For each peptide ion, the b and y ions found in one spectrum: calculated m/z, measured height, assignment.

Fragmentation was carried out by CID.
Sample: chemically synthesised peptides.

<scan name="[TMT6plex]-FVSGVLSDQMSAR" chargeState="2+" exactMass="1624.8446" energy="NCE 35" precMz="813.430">
<MZ>333.188 377.239 464.229 476.307 563.339 575.780 592.287 620.361 707.314 719.429 794.346 832.513 907.430 919.545 1006.499 1034.572 1063.520 1150.552 1162.631 1249.620 1293.671 1380.703 1451.740</MZ>
<abundance>2 34 3 26 14 18 100 23 5 42 13 26 24 10 6 90 22 49 9 34 5 4 5</abundance>
<label>"y3" "b1" "y4" "b2" "b3" "y11^2" "y5" "b4" "y6" "b5" "y7" "b6" "y8" "b7" "y9" "b8" "y10" "y11" "b9" "y12" "b10" "b11" "b12"</label>
</scan>

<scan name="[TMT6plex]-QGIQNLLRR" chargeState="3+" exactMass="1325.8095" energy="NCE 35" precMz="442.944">
<MZ>166.114 175.119 222.656 279.198 331.220 336.219 358.229 400.248 415.250 456.791 485.301 528.334 557.388 576.856 656.393 671.431 770.436 799.490 883.520 996.604</MZ>
<abundance>1 53 3 10 8 12 19 14 84 2 29 90 8 100 31 9 31 2 6 6</abundance>
<label>"y2^2" "y1" "y3^2" "y4^2" "y2" "y5^2" "b1" "y6^2" "b2" "y7^2" "y8^2" "b3" "y4" "b8^2" "b4" "y5" "b5" "y6" "b6" "b7"</label>
</scan>

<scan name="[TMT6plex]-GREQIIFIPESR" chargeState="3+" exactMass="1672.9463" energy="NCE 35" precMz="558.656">
<MZ>175.119 222.150 244.627 262.151 287.192 350.701 407.243 443.293 463.785 488.246 537.319 572.335 593.861 601.330 642.387 700.394 706.909 748.399 750.425 813.478 861.483 926.562 974.567 1073.630 1186.715</MZ>
<abundance>3 1 2 65 4 6 7 1 15 15 33 3 43 6 5 1 100 14 10 2 5 3 1 5 7</abundance>
<label>"y1" "b2^2" "y4^2" "y2" "b1" "b4^2" "b5^2" "b2" "b6^2" "y4" "b7^2" "b3" "b8^2" "y5" "b9^2" "b4" "b10^2" "y6" "b11^2" "b5" "y7" "b6" "y8" "b7" "b8"</label>
</scan>

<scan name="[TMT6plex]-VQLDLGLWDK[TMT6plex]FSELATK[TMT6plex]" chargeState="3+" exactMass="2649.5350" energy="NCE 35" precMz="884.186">
<MZ>329.239 331.226 376.276 457.297 477.323 548.361 570.381 661.445 685.408 691.426 748.940 790.487 798.492 813.985 841.980 855.514 877.519 887.519 898.522 927.032 931.035 968.598 983.574 995.556 1024.588 1041.088 1052.098 1087.617 1097.630 1138.141 1154.677 1161.659 1269.704 1381.846 1496.872 1682.952</MZ>
<abundance>10 1 16 12 16 13 7 22 56 97 14 11 14 20 24 23 8 4 5 12 10 17 100 35 13 19 24 28 19 7 8 34 49 4 3 1</abundance>
<label>"b1" "y4^2" "y1" "b2" "y2" "y3" "b3" "y4" "b4" "y8^2" "y9^2" "y5" "b5" "b10^2" "y10^2" "b6" "y6" "b11^2" "y11^2" "y12^2" "b12^2" "b7" "y13^2" "b13^2" "y7" "y14^2" "b14^2" "b15^2" "y15^2" "b16^2" "b8" "y16^2" "b9" "y8" "y9" "y10"</label>
</scan>

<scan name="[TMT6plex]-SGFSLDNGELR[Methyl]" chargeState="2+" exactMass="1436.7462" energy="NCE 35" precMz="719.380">
<MZ>301.666 302.219 317.202 359.180 374.224 415.722 431.261 488.283 521.292 561.283 602.326 608.324 830.437 836.435 917.469 950.478 1007.500 1064.537 1121.559 1136.542 1249.626</MZ>
<abundance>2 39 5 3 5 1 1 5 12 3 89 13 4 100 9 8 7 4 11 54 15</abundance>
<label>"y5^2" "y2" "b1" "y6^2" "b2" "y7^2" "y3" "y4" "b3" "y10^2" "y5" "b4" "y7" "b6" "y8" "b7" "b8" "y9" "y10" "b9" "b10"</label>
</scan>

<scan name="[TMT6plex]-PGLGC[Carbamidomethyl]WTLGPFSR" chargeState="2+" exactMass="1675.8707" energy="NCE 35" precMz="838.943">
<MZ>262.151 327.223 338.692 384.244 389.216 482.256 497.328 506.272 554.350 562.271 563.294 590.782 675.835 676.378 714.381 777.425 900.460 963.505 1001.508 1114.592 1123.535 1171.613 1180.557 1293.641 1350.662 1415.734 1502.766</MZ>
<abundance>4 4 4 33 4 6 57 30 30 7 69 4 2 35 35 52 35 28 61 81 22 100 93 7 24 20 33</abundance>
<label>"y2" "b1" "y6^2" "b2" "y7^2" "y8^2" "b3" "y4" "b4" "y9^2" "y5" "y10^2" "y12^2" "y6" "b5" "y7" "b6" "y8" "b7" "b8" "y9" "b9" "y10" "y11" "y12" "b11" "b12"</label>
</scan>

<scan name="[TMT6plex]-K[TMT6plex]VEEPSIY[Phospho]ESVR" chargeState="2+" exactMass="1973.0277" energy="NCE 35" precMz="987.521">
<MZ>361.219 490.262 564.837 587.428 621.379 686.497 733.292 742.894 807.415 815.539 846.376 850.931 900.465 933.408 944.582 1030.460 1041.635 1128.667 1159.503 1241.751 1288.546 1387.614 1484.780 1613.823 1700.855 1799.923</MZ>
<abundance>6 2 2 30 3 17 10 3 4 48 5 11 10 8 100 86 2 5 4 9 3 20 1 6 3 4</abundance>
<label>"y3" "y4" "b6^2" "b1" "b7^2" "b2" "y5" "b8^2" "b9^2" "b3" "y6" "b10^2" "b11^2" "y7" "b4" "y8" "b5" "b6" "y9" "b7" "y10" "y11" "b8" "b9" "b10" "b11"</label>
</scan>

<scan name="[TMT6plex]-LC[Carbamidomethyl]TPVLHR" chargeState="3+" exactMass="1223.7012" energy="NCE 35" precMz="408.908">
<MZ>156.593 175.119 213.135 311.195 312.178 343.254 361.719 425.262 503.285 524.330 525.802 604.333 621.383 722.431 800.454 913.538</MZ>
<abundance>2 10 7 100 26 12 4 87 29 24 11 73 62 1 10 2</abundance>
<label>"y2^2" "y1" "y3^2" "y5^2" "y2" "b1" "y6^2" "y3" "b2" "y4" "b7^2" "b3" "y5" "y6" "b5" "b6"</label>
</scan>

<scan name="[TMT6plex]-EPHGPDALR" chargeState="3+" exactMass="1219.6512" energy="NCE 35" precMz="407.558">
<MZ>175.119 286.164 288.203 297.166 314.674 325.677 359.213 374.203 383.204 431.730 456.266 467.235 474.267 523.777 571.320 593.324 628.341 650.346</MZ>
<abundance>5 15 2 54 23 29 100 5 12 77 10 9 13 5 26 17 57 4</abundance>
<label>"y1" "y5^2" "y2" "b3^2" "y6^2" "b4^2" "b1" "b5^2" "y7^2" "y8^2" "b2" "b7^2" "y4" "b8^2" "y5" "b3" "y6" "b4"</label>
</scan>

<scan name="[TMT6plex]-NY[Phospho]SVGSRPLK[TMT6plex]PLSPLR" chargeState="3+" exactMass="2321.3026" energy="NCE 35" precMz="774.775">
<MZ>341.716 344.213 385.256 472.288 520.345 537.253 576.887 585.372 587.243 625.413 642.321 674.275 682.425 703.464 746.980 820.950 825.025 830.365 868.541 869.476 917.397 926.018 969.534 990.056 1018.061 1039.682 1073.498 1074.603 1152.767 1249.819 1283.635 1640.893</MZ>
<abundance>1 9 13 9 4 40 4 3 10 28 11 17 40 16 39 32 13 22 21 7 11 18 9 23 13 21 29 100 2 54 3 1</abundance>
<label>"y6^2" "b1" "y3" "y4" "y7^2" "b7^2" "y8^2" "y5" "b2" "y9^2" "b9^2" "b3" "y6" "y10^2" "y11^2" "b10^2" "y13^2" "b5" "y14^2" "b11^2" "b6" "b12^2" "b13^2" "y15^2" "b14^2" "y7" "b7" "b15^2" "y8" "y9" "b9" "b10"</label>
</scan>

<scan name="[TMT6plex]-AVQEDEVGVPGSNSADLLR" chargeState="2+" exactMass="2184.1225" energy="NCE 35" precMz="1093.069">
<MZ>400.276 401.287 516.314 528.334 657.377 674.383 772.404 788.426 875.458 901.446 932.480 1000.515 1029.532 1057.536 1128.601 1156.605 1185.622 1284.691 1310.679 1397.711 1413.733 1511.754 1528.760 1657.803 1784.850 1785.861 1884.930</MZ>
<abundance>6 13 2 7 8 3 41 3 2 25 3 23 100 33 16 61 27 12 1 2 26 2 7 5 9 9 4</abundance>
<label>"b2" "y3" "y4" "b3" "b4" "y6" "b5" "y7" "y8" "b6" "y9" "b7" "y10" "b8" "y11" "b9" "y12" "y13" "b11" "b12" "y14" "b13" "y15" "y16" "b16" "y17" "y18"</label>
</scan>